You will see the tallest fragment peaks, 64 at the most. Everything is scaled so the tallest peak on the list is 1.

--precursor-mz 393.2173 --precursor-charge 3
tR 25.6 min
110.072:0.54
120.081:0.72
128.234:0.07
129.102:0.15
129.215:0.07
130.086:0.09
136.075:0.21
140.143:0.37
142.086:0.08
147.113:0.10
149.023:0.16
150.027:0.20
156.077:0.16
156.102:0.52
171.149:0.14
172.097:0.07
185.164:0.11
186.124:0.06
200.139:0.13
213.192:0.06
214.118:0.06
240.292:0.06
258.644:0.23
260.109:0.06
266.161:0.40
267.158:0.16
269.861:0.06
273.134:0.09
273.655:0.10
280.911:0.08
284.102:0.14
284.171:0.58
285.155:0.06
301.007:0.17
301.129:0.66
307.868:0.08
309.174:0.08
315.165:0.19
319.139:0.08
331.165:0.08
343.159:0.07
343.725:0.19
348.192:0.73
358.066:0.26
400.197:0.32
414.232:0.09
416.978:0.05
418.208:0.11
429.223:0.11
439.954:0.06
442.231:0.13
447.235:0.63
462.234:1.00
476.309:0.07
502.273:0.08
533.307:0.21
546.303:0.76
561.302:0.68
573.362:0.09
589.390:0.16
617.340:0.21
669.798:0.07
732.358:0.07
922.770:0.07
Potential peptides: {"FK[+72.0211]NVAVYHK": "90%"}
Modifications: lactylation on K2 | Monoisotopic mass: 1176.6291 Da | Precursor mass error: +0.8 ppm | Share of listed intensity explained: 65% | Backbone bonds with an ion: 7 of 8 | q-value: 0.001 | Source protein: Allergen Cr-PI-like (LOC113214392, A0A6J1TCU3) | Stretches of unproven order: F1-K2
What each peak is: 110.072 immonium H, 120.081 immonium F, 129.102 y1-H2O, 130.086 y1-NH3, 136.075 immonium Y, 147.113 y1, 186.124 int(NV-CO), 214.118 int(NV), 266.161 y2-H2O, 273.134 int(YH-CO), 273.655 y4++, 284.171 y2, 285.155 int(NVA), 301.129 int(YH), 309.174 y5++, 315.165 int(K[+72.0211]N), 331.165 b2-NH3, 348.192 b2, 400.197 int(VYH), 414.232 int(K[+72.0211]NV), 429.223 y3-H2O, 447.235 y3, 462.234 b3, 533.307 a4, 546.303 y4, 561.302 b4, 617.340 y5

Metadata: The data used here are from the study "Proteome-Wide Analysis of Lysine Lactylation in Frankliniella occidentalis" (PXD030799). Derived from Frankliniella sp. BIOUG14947-G11. Experimental condition: material: whole insect; extract: anti-lactyllysine immunoaffinity enrichment. Protease: trypsin. Instrument = Q Exactive HF; fragmentation = HCD.